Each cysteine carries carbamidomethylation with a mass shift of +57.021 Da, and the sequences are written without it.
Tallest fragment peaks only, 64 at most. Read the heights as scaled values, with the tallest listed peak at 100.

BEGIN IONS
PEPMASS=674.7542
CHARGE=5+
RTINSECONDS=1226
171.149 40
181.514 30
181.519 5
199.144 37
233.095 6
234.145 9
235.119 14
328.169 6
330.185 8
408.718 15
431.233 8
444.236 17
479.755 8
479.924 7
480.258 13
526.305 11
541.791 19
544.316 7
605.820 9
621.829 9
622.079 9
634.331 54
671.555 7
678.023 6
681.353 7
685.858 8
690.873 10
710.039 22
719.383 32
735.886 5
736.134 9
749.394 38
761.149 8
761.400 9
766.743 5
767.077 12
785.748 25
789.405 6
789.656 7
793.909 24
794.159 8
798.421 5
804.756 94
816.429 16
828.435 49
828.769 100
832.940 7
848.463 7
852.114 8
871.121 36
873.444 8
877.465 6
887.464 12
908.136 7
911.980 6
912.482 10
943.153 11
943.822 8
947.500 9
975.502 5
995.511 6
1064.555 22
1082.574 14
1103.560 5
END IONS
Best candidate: VVMTLSQGAAGGGLPHAASGGIGLGGAPHVPFRDSK (99%)
Formula: C147H237N45O44S
Theoretical neutral mass: 3368.7412 Da
Error: -1.9 ppm
Intensity explained: 75%
Backbone bonds with an ion: 22 of 35
Neutral mass: 3368.735 Da
Fragment annotation: 171.149 is a2 | 199.144 is b2 | 233.095 is MT internal | 234.145 is y2 | 235.119 is PH internal | 330.185 is b3 | 431.233 is b4 | 479.924 is y14^3 | 526.305 is b5-18 | 541.791 is y9^2 | 544.316 is b5 | 605.820 is y11^2 | 634.331 is y12^2 | 690.873 is y13^2 | 710.039 is y22^3 | 719.383 is y14^2 | 749.394 is y6 | 766.743 is y24^3 | 767.077 is y24^3 isotope | 785.748 is y25^3 | 798.421 is b8-18 | 804.756 is y26^3 | 816.429 is b8 | 828.435 is y27^3 | 828.769 is y27^3 isotope | 832.940 is y17^2 | 848.463 is y7 | 852.114 is y28^3 | 871.121 is y29^3 | 873.444 is b20-17^2 | 887.464 is b9 | 911.980 is y19^2 | 912.482 is y19^2 isotope | 947.500 is y20^2 | 995.511 is b23^2 | 1064.555 is y22^2 | 1082.574 is y9

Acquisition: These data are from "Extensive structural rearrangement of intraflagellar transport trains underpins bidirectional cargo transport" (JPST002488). Origin (species): Chlamydomonas reinhardtii. Recorded for this sample: strain: CC-4422 (dhc1b-3, mt+); genotype: dhc1b-3 temperature-sensitive dynein-2 heavy chain mutant; material: cilia; treatment: 34 °C for 10 hours, in situ DSSO cross-linking; medium: Tris-acetate-phosphate (TAP); extract: DSSO cross-linked peptides, size exclusion chromatography fraction; fraction: SEC B2. The digesting enzyme was trypsin. The mass spectrometer was Orbitrap Eclipse.